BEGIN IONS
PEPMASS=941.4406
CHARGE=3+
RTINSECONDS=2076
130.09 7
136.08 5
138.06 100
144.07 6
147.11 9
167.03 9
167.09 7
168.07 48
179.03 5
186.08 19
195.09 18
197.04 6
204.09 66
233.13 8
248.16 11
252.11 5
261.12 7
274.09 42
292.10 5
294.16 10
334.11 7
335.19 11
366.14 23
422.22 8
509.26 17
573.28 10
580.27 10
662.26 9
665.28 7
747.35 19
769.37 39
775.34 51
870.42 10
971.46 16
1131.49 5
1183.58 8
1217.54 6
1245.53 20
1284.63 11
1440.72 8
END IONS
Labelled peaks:
147.11  y1
248.16  y2
335.19  y3
422.22  y4
509.26  y5
769.37  y7
870.42  y8
1183.58  y11
1284.63  y12
1440.72  y14
662.26  b5
775.34  b6
971.46  b8
1131.49  b9
1245.53  b11
130.09  y1-NH3
747.35  a6
1217.54  a11
252.11  int GGH
294.16  int HGV
136.08  imm(Y)
Best hit: REEC(cam)SIPVC(cam)GGHGVTAQ(deam)LTPYSSSTK, probability 95%
Precursor error: -0.4 ppm | Share of listed intensity explained: 41% | Backbone bonds with an ion: 15 of 25 | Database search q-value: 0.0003 | From protein: Prothrombin (F2, F7BFJ1) | Location: 179-204 | Organism: Equus caballus | Precursor neutral mass: 2821.300 Da

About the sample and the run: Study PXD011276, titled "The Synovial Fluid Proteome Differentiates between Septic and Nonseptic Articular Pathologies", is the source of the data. Species sampled: Equus caballus. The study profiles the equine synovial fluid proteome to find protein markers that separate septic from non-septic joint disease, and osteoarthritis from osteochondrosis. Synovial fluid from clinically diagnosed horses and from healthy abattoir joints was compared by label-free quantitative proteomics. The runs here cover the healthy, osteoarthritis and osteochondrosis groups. The sample: material: synovial fluid; health: osteoarthritis; extract: ProteoMiner low-abundance protein enrichment, on-bead tryptic digest. The digestion used trypsin. The instrument in this experiment was Q Exactive.